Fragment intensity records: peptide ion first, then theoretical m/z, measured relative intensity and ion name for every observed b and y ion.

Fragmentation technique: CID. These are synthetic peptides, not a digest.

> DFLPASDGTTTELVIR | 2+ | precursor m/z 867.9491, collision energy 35
263.103 20 = b2
288.203 10 = y2
376.187 20 = b3
387.271 20 = y3
500.355 30 = y4
629.398 20 = y5
631.309 20 = b6
680.359 1000 = y13++
730.446 20 = y6
736.901 120 = y14++
746.336 20 = b7
803.357 20 = b8
831.493 30 = y7
904.405 10 = b9
932.541 10 = y8
989.563 60 = y9
1005.452 10 = b10
1104.589 40 = y10
1191.622 50 = y11
1235.543 10 = b12
1262.659 10 = y12
1348.627 20 = b13
1359.711 200 = y13
1447.695 20 = b14
1560.779 20 = b15

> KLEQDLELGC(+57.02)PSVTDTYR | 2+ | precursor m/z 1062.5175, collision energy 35
338.182 10 = y2
371.229 40 = b3
439.230 230 = y3
499.287 20 = b4
554.257 60 = y4
578.259 10 = y10++
614.314 160 = b5
655.305 180 = y5
699.322 20 = y12++
727.398 90 = b6
754.373 60 = y6
755.864 20 = y13++
785.893 20 = b14++
841.405 70 = y7
856.441 210 = b7
938.458 970 = y8
941.928 70 = y16++
969.525 360 = b8
998.470 50 = y17++
1026.547 140 = b9
1098.488 280 = y9
1155.510 1000 = y10
1186.577 410 = b10
1268.594 550 = y11
1370.662 10 = b12
1397.637 270 = y12
1469.730 90 = b13
1510.721 320 = y13
1570.778 30 = b14
1625.748 100 = y14
1685.805 130 = b15
1753.806 60 = y15
1882.849 30 = y16
1949.916 20 = b17
1995.933 10 = y17

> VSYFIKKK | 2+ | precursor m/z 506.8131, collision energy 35
147.113 60 = y1
187.108 170 = b2
258.697 30 = y4++
275.208 110 = y2
332.231 190 = y5++
350.171 60 = b3
369.713 10 = b6++
403.303 120 = y3
413.763 1000 = y6++
433.760 20 = b7++
457.279 800 = y7++
516.387 180 = y4
610.324 120 = b5
663.455 440 = y5
738.419 60 = b6
826.519 460 = y6
866.513 410 = b7
913.551 130 = y7

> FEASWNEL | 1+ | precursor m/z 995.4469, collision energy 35
348.155 110 = b3
375.187 40 = y3
435.187 10 = b4
561.267 150 = y4
621.267 210 = b5
648.299 180 = y5
719.336 340 = y6
735.310 270 = b6
848.378 150 = y7
864.352 1000 = b7

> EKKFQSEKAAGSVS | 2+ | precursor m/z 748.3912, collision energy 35
258.145 10 = b2
349.172 20 = y4
386.240 20 = b3
533.308 30 = b4
538.790 20 = b9++
555.775 20 = y11++
602.820 40 = b11++
619.341 260 = y7
646.336 190 = b12++
661.367 120 = b5
683.870 260 = y13++
695.870 1000 = b13++
835.416 80 = y9
877.441 50 = b7
963.474 20 = y10
1005.536 50 = b8
1076.573 40 = b9
1110.543 140 = y11
1147.611 60 = b10
1204.632 20 = b11
1238.638 60 = y12

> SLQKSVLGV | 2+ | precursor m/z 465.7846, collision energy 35
175.108 290 = y2
201.123 330 = b2
229.142 10 = b4++
288.192 190 = y3
329.182 110 = b3
365.727 570 = y7++
378.734 20 = b7++
387.260 30 = y4
407.245 110 = b8++
422.269 50 = y8++
457.277 250 = b4
474.292 70 = y5
544.309 20 = b5
602.387 370 = y6
643.377 220 = b6
730.446 1000 = y7
756.461 690 = b7
813.483 200 = b8

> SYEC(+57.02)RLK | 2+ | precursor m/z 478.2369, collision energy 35
147.113 70 = y1
251.103 270 = b2
260.197 20 = y2
288.668 10 = y4++
348.642 30 = b5++
353.189 200 = y5++
380.145 90 = b3
405.184 70 = b6++
416.298 100 = y3
434.721 330 = y6++
540.176 20 = b4
576.329 540 = y4
696.277 90 = b5
705.371 1000 = y5
809.361 410 = b6
868.435 10 = y6

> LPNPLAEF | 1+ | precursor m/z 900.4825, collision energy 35
325.187 160 = b3
366.166 30 = y3
422.240 70 = b4
535.324 160 = b5
576.303 1000 = y5
606.361 510 = b6
690.346 180 = y6
735.404 970 = b7
787.398 150 = y7